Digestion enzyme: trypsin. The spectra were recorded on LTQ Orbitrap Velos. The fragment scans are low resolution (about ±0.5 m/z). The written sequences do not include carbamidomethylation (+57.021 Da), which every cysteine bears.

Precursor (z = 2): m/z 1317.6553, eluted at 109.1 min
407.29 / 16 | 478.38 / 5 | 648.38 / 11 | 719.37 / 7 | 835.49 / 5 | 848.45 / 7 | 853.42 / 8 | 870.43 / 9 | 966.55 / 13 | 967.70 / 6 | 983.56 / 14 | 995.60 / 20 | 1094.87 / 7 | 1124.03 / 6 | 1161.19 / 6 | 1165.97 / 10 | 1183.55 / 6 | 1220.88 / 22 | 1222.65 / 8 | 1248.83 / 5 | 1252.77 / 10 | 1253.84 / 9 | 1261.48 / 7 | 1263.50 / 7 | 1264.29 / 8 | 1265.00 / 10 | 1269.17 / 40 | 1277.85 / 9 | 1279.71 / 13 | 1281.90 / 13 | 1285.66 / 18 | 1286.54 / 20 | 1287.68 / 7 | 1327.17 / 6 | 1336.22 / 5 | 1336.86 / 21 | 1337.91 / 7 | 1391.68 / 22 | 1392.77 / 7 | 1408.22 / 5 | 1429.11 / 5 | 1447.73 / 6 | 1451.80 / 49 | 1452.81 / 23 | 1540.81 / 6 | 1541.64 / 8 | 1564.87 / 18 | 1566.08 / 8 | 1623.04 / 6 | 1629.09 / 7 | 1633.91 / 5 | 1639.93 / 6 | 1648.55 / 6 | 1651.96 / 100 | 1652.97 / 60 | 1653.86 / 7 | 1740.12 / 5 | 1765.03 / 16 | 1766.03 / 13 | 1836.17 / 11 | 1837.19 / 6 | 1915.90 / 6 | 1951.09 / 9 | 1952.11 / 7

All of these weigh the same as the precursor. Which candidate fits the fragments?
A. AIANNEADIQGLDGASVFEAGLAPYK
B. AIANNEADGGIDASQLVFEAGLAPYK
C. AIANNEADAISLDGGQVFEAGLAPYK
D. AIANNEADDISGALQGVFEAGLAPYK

C, i.e. AIANNEADAISLDGGQVFEAGLAPYK. The b and y ions that match come to 14 for A, 14 for B, 23 for C and 15 for D.

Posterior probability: 99%
Peaks accounted for: y_3 +PYK = 407.29, y_4 +A = 478.38, y_6 +GL = 648.38, y_7 +A = 719.37, y_8 +E = 848.45, y_9 +F = 995.60, y_11 +QV = 1222.65, y_12 +G = 1279.71, y_13 +G = 1336.86, y_14 +D = 1451.80, y_15 +L = 1564.87, y_16 +S = 1651.96, y_17 +I = 1765.03, y_18 +A = 1836.17, y_19 +D = 1951.09, b_9 = 870.43, b_10 +I = 983.56, b_12 +SL = 1183.55, b_16 = 1540.81, b_17 +V = 1639.93, b_19 +FE = 1915.90, y_16-H2O = 1633.91, b_9-NH3 = 853.42, b_10-NH3 = 966.55, b_10-NH3 isotope = 967.70, y_13 isotope = 1337.91, y_14 isotope = 1452.81, y_16 isotope = 1652.97, y_17 isotope = 1766.03, y_18 isotope = 1837.19, y_19 isotope = 1952.11